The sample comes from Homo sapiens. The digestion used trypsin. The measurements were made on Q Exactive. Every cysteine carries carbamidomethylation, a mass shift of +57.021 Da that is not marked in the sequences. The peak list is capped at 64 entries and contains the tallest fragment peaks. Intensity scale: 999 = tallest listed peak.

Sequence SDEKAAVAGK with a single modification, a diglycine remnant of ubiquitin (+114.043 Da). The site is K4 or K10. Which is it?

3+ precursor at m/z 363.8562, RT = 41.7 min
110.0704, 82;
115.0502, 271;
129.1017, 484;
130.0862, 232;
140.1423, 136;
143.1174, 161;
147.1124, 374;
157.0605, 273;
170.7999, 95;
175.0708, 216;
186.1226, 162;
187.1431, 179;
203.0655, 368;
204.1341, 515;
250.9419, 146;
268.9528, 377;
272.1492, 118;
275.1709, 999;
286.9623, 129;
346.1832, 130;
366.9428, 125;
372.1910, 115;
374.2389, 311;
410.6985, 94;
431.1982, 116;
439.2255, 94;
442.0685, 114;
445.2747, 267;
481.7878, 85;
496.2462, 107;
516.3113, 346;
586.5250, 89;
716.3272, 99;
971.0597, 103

With the modification at K4, the peptide reads SDEK[+114.0429]AAVAGK. K4, not K10, is consistent with y1 at 147.1124, y2 at 204.1341 and y3 at 275.1709.

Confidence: 0.99
Fragment matches:
129.1017 y1-H2O
130.0862 y1-NH3
147.1124 y1
175.0708 a2
186.1226 y2-H2O
203.0655 b2
204.1341 y2
275.1709 y3
374.2389 y4
445.2747 y5
516.3113 y6